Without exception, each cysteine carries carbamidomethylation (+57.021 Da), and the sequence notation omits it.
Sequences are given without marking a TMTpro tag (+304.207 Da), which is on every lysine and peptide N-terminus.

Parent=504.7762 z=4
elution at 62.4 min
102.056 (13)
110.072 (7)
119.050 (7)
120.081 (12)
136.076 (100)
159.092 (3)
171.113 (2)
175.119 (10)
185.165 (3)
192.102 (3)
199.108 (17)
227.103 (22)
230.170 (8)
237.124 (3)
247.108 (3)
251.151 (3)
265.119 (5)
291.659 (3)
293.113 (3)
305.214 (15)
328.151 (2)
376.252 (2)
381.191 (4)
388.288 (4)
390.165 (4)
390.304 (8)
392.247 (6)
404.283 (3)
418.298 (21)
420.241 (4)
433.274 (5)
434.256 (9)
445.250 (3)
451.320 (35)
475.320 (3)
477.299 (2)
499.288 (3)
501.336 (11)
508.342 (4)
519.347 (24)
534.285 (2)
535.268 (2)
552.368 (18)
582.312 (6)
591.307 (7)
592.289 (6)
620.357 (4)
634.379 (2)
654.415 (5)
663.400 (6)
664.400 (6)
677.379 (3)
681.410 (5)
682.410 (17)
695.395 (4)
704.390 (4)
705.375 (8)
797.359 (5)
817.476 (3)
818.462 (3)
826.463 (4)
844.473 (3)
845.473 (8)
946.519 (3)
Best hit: LTYYTPEYETK
ID confidence: 99%
Competing matches: nothing close
Modifications: only the fixed ones | Formula: C82[13C]14H144N14[15N]4O28 | Theoretical neutral mass: 2015.0749 Da | Error: +0.4 ppm | Share of listed intensity explained: 68% | Observed mass: 2015.076 Da
Peak labels: {"102.06": "imm. E", "136.08": "imm. Y", "171.11": "internal-TP-CO", "199.11": "internal-TP", "227.10": "internal-PE", "237.12": "internal-TY-CO", "247.11": "internal-TY-H2O", "265.12": "internal-TY", "293.11": "internal-EY", "305.21": "tag ion", "328.15": "internal-TPE", "390.17": "internal-PEY", "390.30": "a1", "418.30": "b1", "451.32": "y1", "501.34": "b2-H2O", "519.35": "b2", "552.37": "y2", "654.42": "a3", "663.40": "y3-H2O", "664.40": "b3-H2O", "681.41": "y3", "682.41": "b3", "817.48": "a4", "826.46": "y4-H2O", "844.47": "y4", "845.47": "b4", "946.52": "b5"}

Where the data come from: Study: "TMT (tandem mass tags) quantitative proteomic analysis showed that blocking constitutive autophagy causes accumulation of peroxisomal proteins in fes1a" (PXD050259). The sample was prepared from Arabidopsis thaliana. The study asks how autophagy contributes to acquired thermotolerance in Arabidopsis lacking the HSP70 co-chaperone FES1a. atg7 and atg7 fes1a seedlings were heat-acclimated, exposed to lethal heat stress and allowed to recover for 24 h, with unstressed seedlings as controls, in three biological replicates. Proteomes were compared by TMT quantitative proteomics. Sample conditions: material: seedlings; medium: MS solid medium. Peptides were generated by digestion with trypsin. The fragmentation method was HCD, and the measurements were made on Q Exactive HF.